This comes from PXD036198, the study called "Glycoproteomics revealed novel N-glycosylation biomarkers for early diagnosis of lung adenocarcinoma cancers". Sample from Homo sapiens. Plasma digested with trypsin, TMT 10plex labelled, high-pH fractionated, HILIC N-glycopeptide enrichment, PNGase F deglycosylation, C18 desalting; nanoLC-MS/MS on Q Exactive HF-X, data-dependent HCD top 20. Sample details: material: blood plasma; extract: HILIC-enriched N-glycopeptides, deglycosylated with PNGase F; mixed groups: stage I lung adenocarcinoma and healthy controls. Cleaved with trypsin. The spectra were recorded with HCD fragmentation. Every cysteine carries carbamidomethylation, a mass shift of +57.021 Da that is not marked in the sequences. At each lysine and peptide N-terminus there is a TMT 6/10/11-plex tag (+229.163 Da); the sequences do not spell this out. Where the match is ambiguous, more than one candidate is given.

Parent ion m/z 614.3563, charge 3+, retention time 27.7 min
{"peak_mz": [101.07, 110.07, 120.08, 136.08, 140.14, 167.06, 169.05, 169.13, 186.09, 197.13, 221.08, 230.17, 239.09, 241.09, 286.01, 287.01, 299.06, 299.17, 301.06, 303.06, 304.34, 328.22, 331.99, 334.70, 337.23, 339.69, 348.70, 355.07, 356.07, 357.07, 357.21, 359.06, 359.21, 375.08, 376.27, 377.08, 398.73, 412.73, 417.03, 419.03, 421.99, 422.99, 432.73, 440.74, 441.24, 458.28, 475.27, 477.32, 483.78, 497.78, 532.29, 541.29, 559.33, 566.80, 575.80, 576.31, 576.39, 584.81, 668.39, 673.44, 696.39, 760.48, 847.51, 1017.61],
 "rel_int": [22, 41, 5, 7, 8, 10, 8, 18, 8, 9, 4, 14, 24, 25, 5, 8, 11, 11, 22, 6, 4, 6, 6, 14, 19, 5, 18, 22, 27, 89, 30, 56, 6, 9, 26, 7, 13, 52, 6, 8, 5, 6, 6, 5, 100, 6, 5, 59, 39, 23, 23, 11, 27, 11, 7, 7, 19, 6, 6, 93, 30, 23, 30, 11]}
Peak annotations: {"imm. Q": 101.07, "imm. H": 110.07, "int. PV-CO": 169.13, "int. QG": 186.09, "int. PV": 197.13, "whole tag": 230.17, "int. QGL": 299.17, "y4-H2O(2+)": 328.22, "y4(2+)": 337.23, "b4-H2O(2+)": 339.69, "b4(2+)": 348.70, "b1": 359.21, "y1": 376.27, "b5(2+)": 412.73, "b6-NH3(2+)": 432.73, "b6(2+)": 441.24, "b2": 458.28, "y2": 477.32, "b7(2+)": 497.78, "b8-H2O(2+)": 532.29, "b8(2+)": 541.29, "b3": 559.33, "b9-H2O(2+)": 575.80, "b9-H2O(2+) M+1": 576.31, "y3": 576.39, "b9(2+)": 584.81, "a4": 668.39, "y4": 673.44, "b4": 696.39, "y5": 760.48, "y6": 847.51, "y8": 1017.61}
Putative peptide: EVTHQGLSSPVTK [very high, 99%]
Mods: only the fixed ones; Chemical formula: C75[13C]8H139N19[15N]2O25; Mass error: +0.6 ppm; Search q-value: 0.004